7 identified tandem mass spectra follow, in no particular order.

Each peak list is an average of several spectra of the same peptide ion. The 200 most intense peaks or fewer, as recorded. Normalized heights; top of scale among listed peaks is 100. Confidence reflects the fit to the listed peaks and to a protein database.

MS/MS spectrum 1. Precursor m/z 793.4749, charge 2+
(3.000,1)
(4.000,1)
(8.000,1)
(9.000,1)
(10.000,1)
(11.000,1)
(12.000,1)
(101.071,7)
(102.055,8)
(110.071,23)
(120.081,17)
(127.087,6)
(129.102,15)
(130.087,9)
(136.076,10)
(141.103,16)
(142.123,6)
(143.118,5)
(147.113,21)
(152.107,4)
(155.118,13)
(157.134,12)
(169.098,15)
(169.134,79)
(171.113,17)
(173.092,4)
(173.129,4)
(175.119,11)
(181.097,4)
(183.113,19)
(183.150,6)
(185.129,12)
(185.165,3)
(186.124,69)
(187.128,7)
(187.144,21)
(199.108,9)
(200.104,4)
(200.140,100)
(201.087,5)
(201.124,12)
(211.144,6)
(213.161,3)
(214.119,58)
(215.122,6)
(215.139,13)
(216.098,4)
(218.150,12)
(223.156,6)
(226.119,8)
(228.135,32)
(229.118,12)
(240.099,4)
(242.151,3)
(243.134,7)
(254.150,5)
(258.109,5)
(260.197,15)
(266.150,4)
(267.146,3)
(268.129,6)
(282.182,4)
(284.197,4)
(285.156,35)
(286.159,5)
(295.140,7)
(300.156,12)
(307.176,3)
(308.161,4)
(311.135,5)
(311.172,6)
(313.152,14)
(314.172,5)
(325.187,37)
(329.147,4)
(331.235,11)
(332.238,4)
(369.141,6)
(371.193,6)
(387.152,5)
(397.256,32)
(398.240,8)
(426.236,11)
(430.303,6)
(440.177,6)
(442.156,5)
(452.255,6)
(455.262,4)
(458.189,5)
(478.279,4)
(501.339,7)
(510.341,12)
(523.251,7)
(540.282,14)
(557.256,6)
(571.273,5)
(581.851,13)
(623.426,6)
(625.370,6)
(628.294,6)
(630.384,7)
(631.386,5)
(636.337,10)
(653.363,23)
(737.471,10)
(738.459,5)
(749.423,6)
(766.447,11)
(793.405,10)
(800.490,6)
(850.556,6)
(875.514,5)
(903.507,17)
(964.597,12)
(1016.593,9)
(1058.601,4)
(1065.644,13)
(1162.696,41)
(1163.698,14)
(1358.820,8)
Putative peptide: NLPVPTNLNLIHLK (confidence 99%)
Share of listed intensity explained: 38%; Protein's organism: Escherichia coli; Order not shown by the fragments: N1-L2
Peak identities: immonium H 110.07; y1-H2O 129.10; y1-NH3 130.09; y1 147.11; a2 200.14; b2 228.14; y2 260.20; internal PTN-H2O 295.14; b3-H2O 307.18; b3-NH3 308.16; internal PTN 313.15; b3 325.19; y3 397.26; internal PTNL 426.24; internal NLNL 455.26; internal NLIH 478.28; y4 510.34; internal PTNLN 540.28; y10 2+ 581.85; y5 623.43; internal PTNLNL 653.36; y6 737.47; y7 850.56; y8 964.60; b10-H2O 1058.60; y9 1065.64; y10 1162.70; y10 isotope 1163.70; y12 1358.82

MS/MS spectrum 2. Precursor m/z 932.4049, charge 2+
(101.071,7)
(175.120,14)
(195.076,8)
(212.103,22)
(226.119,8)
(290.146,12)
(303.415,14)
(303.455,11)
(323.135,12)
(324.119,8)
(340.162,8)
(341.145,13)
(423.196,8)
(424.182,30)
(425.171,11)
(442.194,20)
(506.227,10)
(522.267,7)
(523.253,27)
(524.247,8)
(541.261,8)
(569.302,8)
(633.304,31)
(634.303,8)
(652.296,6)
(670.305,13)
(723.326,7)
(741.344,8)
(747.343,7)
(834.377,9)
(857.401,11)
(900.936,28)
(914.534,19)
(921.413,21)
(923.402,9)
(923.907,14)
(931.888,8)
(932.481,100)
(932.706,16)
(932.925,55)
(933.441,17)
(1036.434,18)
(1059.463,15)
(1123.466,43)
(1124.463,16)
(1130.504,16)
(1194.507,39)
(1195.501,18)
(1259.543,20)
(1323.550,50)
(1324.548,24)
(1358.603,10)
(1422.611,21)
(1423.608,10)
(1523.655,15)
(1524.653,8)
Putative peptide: N[+0.9840]PQTVEASDSSNPM[+15.9949]VDR (confidence 95%)
Share of listed intensity explained: 69%; Order not shown by the fragments: N1-Q3, P13-V15
Peak identities: immonium Q 101.07; y1 175.12; b2-H2O 195.08; internal NP 212.10; internal PQ 226.12; y2 290.15; b3-H2O 323.14; b3-NH3 324.12; b3 341.15; b4-H2O 424.18; b4-NH3 425.17; b4 442.19; b5-H2O 523.25; b5-H2O isotope 524.25; b5 541.26; y5-CH4SO 569.30; y5 633.30; y5 isotope 634.30; b6-H2O 652.30; b6 670.31; b7-H2O 723.33; b7 741.34; y6 747.34; y7 834.38; y8-CH4SO 857.40; y8 921.41; p-H2O 2+ 923.40; p-H2O 2+ isotope 923.91; y9 1036.43; y10-CH4SO 1059.46; y10 1123.47; y10 isotope 1124.46; y11-CH4SO 1130.50; y11 1194.51; y11 isotope 1195.50; y12-CH4SO 1259.54; y12 1323.55; y12 isotope 1324.55; y13-CH4SO 1358.60; y13 1422.61; y13 isotope 1423.61; y14 1523.66; y14 isotope 1524.65

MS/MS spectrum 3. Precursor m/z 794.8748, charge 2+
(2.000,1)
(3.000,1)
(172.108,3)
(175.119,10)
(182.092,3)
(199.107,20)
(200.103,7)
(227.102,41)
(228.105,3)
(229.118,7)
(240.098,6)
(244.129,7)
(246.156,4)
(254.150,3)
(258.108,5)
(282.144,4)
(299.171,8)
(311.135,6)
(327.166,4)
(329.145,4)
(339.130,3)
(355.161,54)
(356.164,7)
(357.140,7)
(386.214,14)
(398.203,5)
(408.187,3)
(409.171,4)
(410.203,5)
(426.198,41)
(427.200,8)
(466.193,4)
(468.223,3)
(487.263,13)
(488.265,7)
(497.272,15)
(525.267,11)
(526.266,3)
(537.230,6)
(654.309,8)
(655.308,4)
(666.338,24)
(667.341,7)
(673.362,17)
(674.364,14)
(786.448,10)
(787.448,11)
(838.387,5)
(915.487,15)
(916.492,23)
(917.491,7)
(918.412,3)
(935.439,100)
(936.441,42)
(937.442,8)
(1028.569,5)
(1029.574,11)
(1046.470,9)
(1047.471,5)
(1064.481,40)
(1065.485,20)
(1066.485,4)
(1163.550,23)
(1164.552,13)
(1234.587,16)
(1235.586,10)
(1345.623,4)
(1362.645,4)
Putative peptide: PEQAVEPGDFC[+57.0215]IAR (confidence 99%)
Share of listed intensity explained: 77%; Order not shown by the fragments: P1-E2, G8-D9, F10-I12
Peak identities: internal QA-CO 172.11; y1 175.12; a2 199.11; internal QA 200.10; b2 227.10; b2 isotope 228.11; internal VE 229.12; internal EQ-H2O 240.10; y2 246.16; internal EQ 258.11; internal QAV 299.17; internal EQA-H2O 311.14; a3 327.17; internal EQA 329.15; b3 355.16; b3 isotope 356.16; a4 398.20; b4-H2O 408.19; b4-NH3 409.17; b4 426.20; b4 isotope 427.20; y8 2+ 468.22; a5 497.27; b5 525.27; b5 isotope 526.27; b6 654.31; b6 isotope 655.31; y5 666.34; y5 isotope 667.34; y7 838.39; y8-NH3 918.41; y8 935.44; y8 isotope 936.44; y8 2nd isotope 937.44; y9-H2O 1046.47; y9-H2O isotope 1047.47; y9 1064.48; y9 isotope 1065.49; y9 2nd isotope 1066.49; y10 1163.55; y10 isotope 1164.55; y11 1234.59; y11 isotope 1235.59; y12-NH3 1345.62; y12 1362.65

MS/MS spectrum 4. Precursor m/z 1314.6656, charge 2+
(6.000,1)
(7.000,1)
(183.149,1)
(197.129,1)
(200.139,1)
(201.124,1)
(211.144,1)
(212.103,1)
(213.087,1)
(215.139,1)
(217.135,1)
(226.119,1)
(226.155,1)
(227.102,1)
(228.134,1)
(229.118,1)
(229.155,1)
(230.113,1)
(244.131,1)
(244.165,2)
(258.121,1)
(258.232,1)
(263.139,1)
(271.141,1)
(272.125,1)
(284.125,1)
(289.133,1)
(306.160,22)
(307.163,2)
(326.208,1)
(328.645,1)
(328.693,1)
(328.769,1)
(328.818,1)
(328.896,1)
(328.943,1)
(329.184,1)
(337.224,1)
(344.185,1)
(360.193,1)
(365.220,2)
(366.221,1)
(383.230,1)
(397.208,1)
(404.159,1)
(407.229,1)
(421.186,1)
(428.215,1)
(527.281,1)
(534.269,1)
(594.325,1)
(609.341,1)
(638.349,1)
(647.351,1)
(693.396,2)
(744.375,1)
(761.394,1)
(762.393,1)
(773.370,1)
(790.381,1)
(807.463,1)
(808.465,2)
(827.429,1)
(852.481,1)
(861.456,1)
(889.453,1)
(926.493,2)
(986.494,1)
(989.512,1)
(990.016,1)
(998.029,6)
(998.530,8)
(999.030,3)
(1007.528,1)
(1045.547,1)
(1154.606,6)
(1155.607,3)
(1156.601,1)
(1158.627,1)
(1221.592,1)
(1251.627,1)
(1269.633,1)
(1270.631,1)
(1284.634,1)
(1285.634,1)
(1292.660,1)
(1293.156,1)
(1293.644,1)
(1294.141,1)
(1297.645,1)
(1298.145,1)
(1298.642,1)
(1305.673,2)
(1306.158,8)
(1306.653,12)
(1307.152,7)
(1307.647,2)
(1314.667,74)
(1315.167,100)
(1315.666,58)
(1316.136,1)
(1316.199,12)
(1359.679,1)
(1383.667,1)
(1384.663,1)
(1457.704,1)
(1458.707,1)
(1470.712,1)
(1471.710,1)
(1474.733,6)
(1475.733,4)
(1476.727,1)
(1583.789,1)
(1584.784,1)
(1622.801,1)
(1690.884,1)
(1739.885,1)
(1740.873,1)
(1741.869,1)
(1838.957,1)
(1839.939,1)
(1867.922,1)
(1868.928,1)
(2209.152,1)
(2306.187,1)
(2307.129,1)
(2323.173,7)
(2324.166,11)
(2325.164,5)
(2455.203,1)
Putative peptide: NGVFTDRVGVLSNDFFVNLLDMR (confidence 99%)
Share of listed intensity explained: 86%; Protein's organism: Escherichia coli; Order not shown by the fragments: N1-V3, F4-D6, G9-V10, F16-V17, M22-R23
Peak identities: internal NL-CO 200.14; internal LS 201.12; internal NL 228.13; internal LD 229.12; b3 271.14; y2-NH3 289.13; y2 306.16; y2 isotope 307.16; y3-NH3 404.16; y3 421.19; y4 534.27; y5 647.35; y6-NH3 744.38; y6 761.39; a7 762.39; b7-NH3 773.37; b7 790.38; y15-H2O 2+ 861.46; b8 889.45; y8-H2O 989.51; y17 2+ 998.03; y17 2+ isotope 998.53; y17 2+ 2nd isotope 999.03; y8 1007.53; b10 1045.55; y9 1154.61; y9 isotope 1155.61; y9 2nd isotope 1156.60; b11 1158.63; y10-H2O 1251.63; y10 1269.63; y10 isotope 1270.63; p-H2O 2+ 1305.67; p-NH3 2+ 1306.16; p-NH3 2+ isotope 1306.65; p-NH3 2+ 2nd isotope 1307.15; p-NH3 2+ 3rd isotope 1307.65; p 2+ 1314.67; p 2+ isotope 1315.17; p 2+ 2nd isotope 1315.67; b13 1359.68; y11 1383.67; y11 isotope 1384.66; b14-NH3 1457.70; b14-NH3 isotope 1458.71; y12 1470.71; y12 isotope 1471.71; b14 1474.73; b14 isotope 1475.73; b14 2nd isotope 1476.73; y13 1583.79; y13 isotope 1584.78; y15 1739.89; y15 isotope 1740.87; y15 2nd isotope 1741.87; y16 1838.96; a17 1839.94; b17 1867.92; b17 isotope 1868.93; b21-NH3 2306.19; b21 2323.17; b21 isotope 2324.17; b21 2nd isotope 2325.16

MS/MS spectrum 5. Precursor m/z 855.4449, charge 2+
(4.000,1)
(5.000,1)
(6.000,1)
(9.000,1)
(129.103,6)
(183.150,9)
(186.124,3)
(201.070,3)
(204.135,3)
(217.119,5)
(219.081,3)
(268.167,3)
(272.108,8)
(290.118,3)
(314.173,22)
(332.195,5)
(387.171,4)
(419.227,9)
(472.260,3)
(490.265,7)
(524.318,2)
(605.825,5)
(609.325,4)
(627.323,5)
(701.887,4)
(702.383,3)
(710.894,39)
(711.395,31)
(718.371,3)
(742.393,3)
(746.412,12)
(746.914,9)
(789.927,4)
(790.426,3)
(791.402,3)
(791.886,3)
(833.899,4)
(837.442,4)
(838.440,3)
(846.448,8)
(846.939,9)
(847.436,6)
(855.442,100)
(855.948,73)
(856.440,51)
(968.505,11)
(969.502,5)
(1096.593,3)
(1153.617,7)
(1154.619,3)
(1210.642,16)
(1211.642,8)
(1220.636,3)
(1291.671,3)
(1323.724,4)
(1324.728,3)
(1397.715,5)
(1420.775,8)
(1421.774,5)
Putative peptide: MSAPIGGKLPMHASGAGK (confidence 99%)
Share of listed intensity explained: 88%; Protein's organism: Escherichia coli; Order not shown by the fragments: L9-M11, G17-K18
Peak identities: y1-H2O 129.10; y2-H2O 186.12; b2-H2O 201.07; y2 204.14; b2 219.08; internal PIG 268.17; b3-H2O 272.11; b3 290.12; y4 332.20; b4 387.17; y5 419.23; y6 490.27; y13 2+ 605.83; y7 627.32; y15-H2O 2+ 701.89; y15-H2O 2+ isotope 702.38; y15 2+ 710.89; y15 2+ isotope 711.40; b15 2+ 718.37; b8 742.39; y16 2+ 746.41; y16 2+ isotope 746.91; y17 2+ 789.93; y17 2+ isotope 790.43; p-H2O 2+ 846.45; p-NH3 2+ 846.94; p-NH3 2+ isotope 847.44; p 2+ 855.44; p 2+ isotope 855.95; p 2+ 2nd isotope 856.44; y10 968.51; y10 isotope 969.50; y11 1096.59; y12 1153.62; y12 isotope 1154.62; y13 1210.64; y13 isotope 1211.64; b12 1220.64; b13 1291.67; y14 1323.72; y14 isotope 1324.73; y15 1420.78; y15 isotope 1421.77

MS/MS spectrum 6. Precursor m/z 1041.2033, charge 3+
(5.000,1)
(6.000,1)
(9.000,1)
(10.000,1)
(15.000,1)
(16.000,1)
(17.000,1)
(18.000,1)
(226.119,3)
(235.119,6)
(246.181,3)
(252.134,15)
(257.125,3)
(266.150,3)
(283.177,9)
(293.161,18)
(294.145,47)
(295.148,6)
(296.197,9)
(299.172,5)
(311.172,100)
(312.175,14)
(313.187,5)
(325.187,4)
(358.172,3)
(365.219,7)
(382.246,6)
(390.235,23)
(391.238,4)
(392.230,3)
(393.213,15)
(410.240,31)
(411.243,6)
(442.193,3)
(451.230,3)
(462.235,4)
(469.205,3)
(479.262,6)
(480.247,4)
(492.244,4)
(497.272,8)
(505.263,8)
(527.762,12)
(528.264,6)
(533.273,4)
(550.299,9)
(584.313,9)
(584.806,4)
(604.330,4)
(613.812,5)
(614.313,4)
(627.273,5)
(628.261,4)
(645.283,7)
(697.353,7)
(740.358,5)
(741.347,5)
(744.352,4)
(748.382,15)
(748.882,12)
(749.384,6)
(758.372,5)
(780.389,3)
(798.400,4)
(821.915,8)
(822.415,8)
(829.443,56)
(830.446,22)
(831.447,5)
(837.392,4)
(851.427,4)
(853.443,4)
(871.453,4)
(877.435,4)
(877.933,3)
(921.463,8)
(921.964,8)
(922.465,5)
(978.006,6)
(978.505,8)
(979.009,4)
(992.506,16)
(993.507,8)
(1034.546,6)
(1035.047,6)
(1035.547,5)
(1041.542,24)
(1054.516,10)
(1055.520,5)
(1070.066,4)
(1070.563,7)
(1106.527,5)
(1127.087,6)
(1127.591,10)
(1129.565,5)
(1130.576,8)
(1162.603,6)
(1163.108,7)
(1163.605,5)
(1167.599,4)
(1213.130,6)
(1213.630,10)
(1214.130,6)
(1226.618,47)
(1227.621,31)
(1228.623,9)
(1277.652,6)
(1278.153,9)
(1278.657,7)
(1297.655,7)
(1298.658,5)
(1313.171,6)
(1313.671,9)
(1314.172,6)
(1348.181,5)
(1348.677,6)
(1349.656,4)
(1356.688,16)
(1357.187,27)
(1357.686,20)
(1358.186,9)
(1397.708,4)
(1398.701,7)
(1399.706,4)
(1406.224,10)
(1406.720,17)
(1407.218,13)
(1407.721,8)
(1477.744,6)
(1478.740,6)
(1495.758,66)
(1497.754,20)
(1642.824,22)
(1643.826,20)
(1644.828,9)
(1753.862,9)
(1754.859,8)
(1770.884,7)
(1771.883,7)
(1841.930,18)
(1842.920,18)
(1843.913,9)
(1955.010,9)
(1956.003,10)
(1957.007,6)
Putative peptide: NPVVSAETANALLAQFPTAPHYPQVDGSVK (confidence 99%)
Share of listed intensity explained: 87%; Order not shown by the fragments: N1-V3, P23-Q24, G27-S28, V29-K30
Peak identities: internal PQ 226.12; internal PH 235.12; y2 246.18; internal ANA 257.13; a3 283.18; b3-H2O 293.16; b3-NH3 294.15; b3-NH3 isotope 295.15; internal PVV 296.20; internal NAL 299.17; b3 311.17; b3 isotope 312.18; internal LAQ 313.19; internal PQV 325.19; internal TANA 358.17; a4 382.25; y4 390.24; y4 isotope 391.24; b4-H2O 392.23; b4-NH3 393.21; b4 410.24; b4 isotope 411.24; b5-H2O 479.26; b5-NH3 480.25; b5 497.27; y5 505.26; b6-H2O 550.30; y6 604.33; y11 2+ 613.81; y11 2+ isotope 614.31; b7 697.35; y14 2+ 748.38; y14 2+ isotope 748.88; y14 2+ 2nd isotope 749.38; b8-H2O 780.39; b8 798.40; y15 2+ 821.92; y15 2+ isotope 822.42; y8 829.44; y8 isotope 830.45; y8 2nd isotope 831.45; b9-H2O 851.43; y16-NH3 2+ 877.44; y16-NH3 2+ isotope 877.93; y17 2+ 921.46; y17 2+ isotope 921.96; y17 2+ 2nd isotope 922.47; y18 2+ 978.01; y18 2+ isotope 978.51; y18 2+ 2nd isotope 979.01; y9 992.51; y9 isotope 993.51; y19 2+ 1034.55; y19 2+ isotope 1035.05; y19 2+ 2nd isotope 1035.55; b11 1054.52; b11 isotope 1055.52; y20 2+ 1070.07; y20 2+ isotope 1070.56; y21 2+ 1127.09; y21 2+ isotope 1127.59; y10 1129.57; y22 2+ 1162.60; y22 2+ isotope 1163.11; y22 2+ 2nd isotope 1163.61; b12 1167.60; y23 2+ 1213.13; y23 2+ isotope 1213.63; y23 2+ 2nd isotope 1214.13; y11 1226.62; y11 isotope 1227.62; y11 2nd isotope 1228.62; y24 2+ 1277.65; y24 2+ isotope 1278.15; y24 2+ 2nd isotope 1278.66; y12 1297.66; y12 isotope 1298.66; y25 2+ 1313.17; y25 2+ isotope 1313.67; y25 2+ 2nd isotope 1314.17; y26-NH3 2+ 1348.18; y26-NH3 2+ isotope 1348.68; y26 2+ 1356.69; y26 2+ isotope 1357.19; y26 2+ 2nd isotope 1357.69; y26 2+ 3rd isotope 1358.19; y27-NH3 2+ 1397.71; y13 1398.70; y13 isotope 1399.71; y27 2+ 1406.22; y27 2+ isotope 1406.72; y27 2+ 2nd isotope 1407.22; y27 2+ 3rd isotope 1407.72; y14-H2O 1477.74; y14-H2O isotope 1478.74; y14 1495.76; y15 1642.82; y15 isotope 1643.83; y15 2nd isotope 1644.83; y16-NH3 1753.86; y16-NH3 isotope 1754.86; y16 1770.88; y16 isotope 1771.88; y17 1841.93; y17 isotope 1842.92; y17 2nd isotope 1843.91; y18 1955.01; y18 isotope 1956.00; y18 2nd isotope 1957.01

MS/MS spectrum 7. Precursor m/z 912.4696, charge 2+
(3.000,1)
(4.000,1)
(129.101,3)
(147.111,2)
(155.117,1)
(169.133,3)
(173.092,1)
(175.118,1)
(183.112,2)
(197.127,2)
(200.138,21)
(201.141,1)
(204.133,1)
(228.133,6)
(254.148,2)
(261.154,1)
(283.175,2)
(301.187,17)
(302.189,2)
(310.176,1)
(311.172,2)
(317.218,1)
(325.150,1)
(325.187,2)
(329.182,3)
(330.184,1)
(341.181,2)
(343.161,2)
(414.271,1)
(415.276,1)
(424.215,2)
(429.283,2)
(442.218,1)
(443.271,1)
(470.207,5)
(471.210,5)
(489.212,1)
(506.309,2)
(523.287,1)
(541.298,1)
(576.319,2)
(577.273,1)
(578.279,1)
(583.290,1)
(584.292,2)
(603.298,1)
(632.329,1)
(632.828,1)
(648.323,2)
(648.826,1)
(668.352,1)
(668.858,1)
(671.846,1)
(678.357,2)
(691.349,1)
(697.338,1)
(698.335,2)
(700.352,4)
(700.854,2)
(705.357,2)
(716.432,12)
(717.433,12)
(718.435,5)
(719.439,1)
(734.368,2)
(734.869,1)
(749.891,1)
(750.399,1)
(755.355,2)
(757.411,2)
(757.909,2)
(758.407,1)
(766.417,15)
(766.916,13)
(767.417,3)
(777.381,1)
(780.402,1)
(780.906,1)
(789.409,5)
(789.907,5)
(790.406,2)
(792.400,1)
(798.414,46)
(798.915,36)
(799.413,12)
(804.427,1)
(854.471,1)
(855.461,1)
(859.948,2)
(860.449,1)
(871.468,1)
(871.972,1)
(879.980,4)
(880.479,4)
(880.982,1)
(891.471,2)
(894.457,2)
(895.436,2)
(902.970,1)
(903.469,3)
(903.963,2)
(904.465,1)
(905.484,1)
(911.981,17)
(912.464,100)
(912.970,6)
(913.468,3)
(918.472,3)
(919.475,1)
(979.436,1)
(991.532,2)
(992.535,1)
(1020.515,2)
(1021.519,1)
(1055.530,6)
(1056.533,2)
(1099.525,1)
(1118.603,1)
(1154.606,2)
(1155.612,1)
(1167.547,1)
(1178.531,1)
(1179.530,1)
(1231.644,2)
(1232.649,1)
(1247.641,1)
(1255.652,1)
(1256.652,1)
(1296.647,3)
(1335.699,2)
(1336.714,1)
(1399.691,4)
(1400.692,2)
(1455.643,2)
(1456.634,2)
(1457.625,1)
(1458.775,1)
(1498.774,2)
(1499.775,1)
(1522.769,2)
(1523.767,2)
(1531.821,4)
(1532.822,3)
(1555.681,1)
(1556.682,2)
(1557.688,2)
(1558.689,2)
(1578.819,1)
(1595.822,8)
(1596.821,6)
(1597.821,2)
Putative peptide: N[+0.9840]IPVGSTVHNVEM[+15.9949]KPGK (confidence 99%)
Share of listed intensity explained: 66%; Protein's organism: Escherichia coli; Order not shown by the fragments: N1-I2
Peak identities: y1-H2O 129.10; y1 147.11; internal PV-CO 169.13; internal PV 197.13; y2 204.13; internal PVG 254.15; y3-H2O 283.18; y3 301.19; y3 isotope 302.19; internal NVE-H2O 325.15; internal PVGS 341.18; internal NVE 343.16; y4 429.28; internal PVGSTV 541.30; y5 576.32; y13-CH4SO 2+ 668.35; y13-CH4SO 2+ isotope 668.86; y12 2+ 671.85; y13-H2O 2+ 691.35; b13 2+ 698.34; y13 2+ 700.35; y13 2+ isotope 700.85; y6 705.36; y14 2+ 749.89; y14 2+ isotope 750.40; y15-CH4SO 2+ 766.42; y15-CH4SO 2+ isotope 766.92; y15-CH4SO 2+ 2nd isotope 767.42; y15-H2O 2+ 789.41; y15-H2O 2+ isotope 789.91; y15-H2O 2+ 2nd isotope 790.41; y15 2+ 798.41; y15 2+ isotope 798.92; y15 2+ 2nd isotope 799.41; y7 804.43; y8-CH4SO 854.47; y8-CH4SO isotope 855.46; p-CH4SO 2+ 880.48; p-CH4SO 2+ isotope 880.98; p-H2O 2+ 903.47; p-H2O 2+ isotope 903.96; p-H2O 2+ 2nd isotope 904.47; p 2+ 912.46; p 2+ isotope 912.97; p 2+ 2nd isotope 913.47; y8 918.47; y8 isotope 919.48; y9-CH4SO 991.53; y9-CH4SO isotope 992.54; b10 1020.52; b10 isotope 1021.52; y9 1055.53; y9 isotope 1056.53; y10 1154.61; y10 isotope 1155.61; y11 1255.65; y11 isotope 1256.65; y13-CH4SO 1335.70; y13-CH4SO isotope 1336.71; y13 1399.69; y13 isotope 1400.69; y14 1498.77; y14 isotope 1499.78; y15-CH4SO 1531.82; y15-CH4SO isotope 1532.82; y15-NH3 1578.82; y15 1595.82; y15 isotope 1596.82; y15 2nd isotope 1597.82

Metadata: Biological source: Escherichia coli. Fragmentation type: HCD.